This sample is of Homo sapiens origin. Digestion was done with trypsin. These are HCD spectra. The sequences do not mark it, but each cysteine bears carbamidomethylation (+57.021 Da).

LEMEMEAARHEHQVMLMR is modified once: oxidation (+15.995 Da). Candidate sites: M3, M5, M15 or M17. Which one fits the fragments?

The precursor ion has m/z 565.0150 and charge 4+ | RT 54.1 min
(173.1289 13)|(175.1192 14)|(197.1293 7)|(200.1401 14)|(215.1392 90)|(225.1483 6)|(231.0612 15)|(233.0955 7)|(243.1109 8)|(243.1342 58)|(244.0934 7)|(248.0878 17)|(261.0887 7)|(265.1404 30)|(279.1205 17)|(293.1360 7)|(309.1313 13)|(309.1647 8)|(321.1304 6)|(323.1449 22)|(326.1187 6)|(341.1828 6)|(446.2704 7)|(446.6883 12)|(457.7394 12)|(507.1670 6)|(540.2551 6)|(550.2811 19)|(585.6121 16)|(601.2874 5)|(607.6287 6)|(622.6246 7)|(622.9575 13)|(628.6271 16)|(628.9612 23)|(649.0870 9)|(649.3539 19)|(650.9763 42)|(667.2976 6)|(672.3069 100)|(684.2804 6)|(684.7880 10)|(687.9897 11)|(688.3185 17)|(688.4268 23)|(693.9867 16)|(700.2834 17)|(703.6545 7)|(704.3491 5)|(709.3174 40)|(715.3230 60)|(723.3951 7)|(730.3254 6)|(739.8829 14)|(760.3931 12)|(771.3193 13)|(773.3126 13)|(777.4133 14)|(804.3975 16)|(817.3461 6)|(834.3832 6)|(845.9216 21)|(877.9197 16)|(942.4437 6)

The ion evidence from y14+++ at 585.6121, y15+++ at 628.6271 and y14++ at 877.9197 matches a modified M5 and not a modification on M3. The modification must be on M5, not on M15, to fit y4 at 550.2811, y5 at 649.3539 and y13++ at 804.3975. Compatible with y4 at 550.2811, y5 at 649.3539 and y13++ at 804.3975: M5. Not compatible: M17. Site assignment: M5 (LEMEM[Oxidation]EAARHEHQVMLMR).

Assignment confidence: 95%
Assignments: y1 (175.1192), a2 (215.1392), EM-CO internal (233.0955), b2 (243.1342), EM internal (261.0887), y7++ (457.7394), y4 (550.2811), y14+++ (585.6121), y15+++ (628.6271), y15+++ iso1 (628.9612), y5 (649.3539), y16+++ (672.3069), y17+++ (715.3230), y12++ (739.8829), y6-NH3 (760.3931), y6 (777.4133), y13++ (804.3975), y14-CH4SO++ (845.9216), y14++ (877.9197), y15++ (942.4437)